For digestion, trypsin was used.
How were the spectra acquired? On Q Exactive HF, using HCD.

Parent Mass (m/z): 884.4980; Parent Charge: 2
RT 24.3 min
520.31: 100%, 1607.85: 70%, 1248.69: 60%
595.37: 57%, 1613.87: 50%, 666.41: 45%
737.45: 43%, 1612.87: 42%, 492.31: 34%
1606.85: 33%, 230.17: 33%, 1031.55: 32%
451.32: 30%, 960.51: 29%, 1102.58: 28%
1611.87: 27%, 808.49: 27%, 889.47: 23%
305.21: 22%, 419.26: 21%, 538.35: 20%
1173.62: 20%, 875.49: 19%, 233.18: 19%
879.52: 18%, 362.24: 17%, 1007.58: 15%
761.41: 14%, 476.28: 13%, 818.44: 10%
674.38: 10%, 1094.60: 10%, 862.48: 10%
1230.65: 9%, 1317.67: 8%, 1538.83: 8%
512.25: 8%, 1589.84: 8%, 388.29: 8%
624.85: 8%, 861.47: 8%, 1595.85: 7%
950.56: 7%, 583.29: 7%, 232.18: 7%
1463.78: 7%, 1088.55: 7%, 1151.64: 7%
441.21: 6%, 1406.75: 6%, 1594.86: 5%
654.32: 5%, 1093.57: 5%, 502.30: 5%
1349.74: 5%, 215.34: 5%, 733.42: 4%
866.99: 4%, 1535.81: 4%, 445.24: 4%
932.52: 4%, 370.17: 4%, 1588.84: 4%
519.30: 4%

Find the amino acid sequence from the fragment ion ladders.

Charge 2+ and m/z 884.4980 put the neutral mass of the precursor at 1766.981 Da.

Reading from the C-terminal end, the y series starts at water plus a proton (19.018):
y1 451.32: +432.30 = K(+304.21)
y2 538.35: +87.03 = S
y3 595.37: +57.02 = G
y4 666.41: +71.04 = A
y5 737.45: +71.04 = A
y6 808.49: +71.04 = A
y7 879.52: +71.03 = A
y8 950.56: +71.04 = A
y9 1007.58: +57.02 = G
y10 1094.60: +87.02 = S
y11 1151.64: +57.04 = G
y12 1248.69: +97.05 = P
y13 1349.74: +101.05 = T
y14 1406.75: +57.01 = G
From the final y ion to the whole peptide (MH+): 361.24 = G with the terminal +304.21

b ladder, read from the N-terminal end, beginning with a proton (1.007):
b1 362.24: +361.23 = G with the terminal +304.21
b2 419.26: +57.02 = G
b3 520.31: +101.05 = T
b5 674.38: +154.07 = a mass that would fit G + P
b6 761.41: +87.03 = S
b7 818.44: +57.03 = G
b8 889.47: +71.03 = A
b9 960.51: +71.04 = A
b10 1031.55: +71.04 = A
b11 1102.58: +71.03 = A
b12 1173.62: +71.04 = A
b14 1317.67: +144.05 = a mass that would fit G + S
Last b ion to MH+ minus water: 432.31 = K(+304.21)

matched_peptide = (+304.21)-GGTPGSGAAAAAGSK(+304.21); calculated_mass = 1766.977 Da.

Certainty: 99%
Marked peaks: 305.21 = cleaved tag | 362.24 = b1 | 370.17 = PGSGA internal | 419.26 = b2 | 441.21 = PGSGAA internal | 451.32 = y1 | 492.31 = a3 | 502.30 = b3-H2O | 520.31 = b3 | 538.35 = y2 | 595.37 = y3 | 624.85 = y12^2 | 666.41 = y4 | 674.38 = b5 | 733.42 = a6 | 737.45 = y5 | 761.41 = b6 | 808.49 = y6 | 818.44 = b7 | 861.47 = a8 | 875.49 = precursor-H2O^2 | 879.52 = y7 | 889.47 = b8 | 932.52 = a9 | 950.56 = y8 | 960.51 = b9 | 1007.58 = y9 | 1031.55 = b10 | 1094.60 = y10 | 1102.58 = b11 | 1151.64 = y11 | 1173.62 = b12 | 1248.69 = y12 | 1317.67 = b14 | 1349.74 = y13 | 1406.75 = y14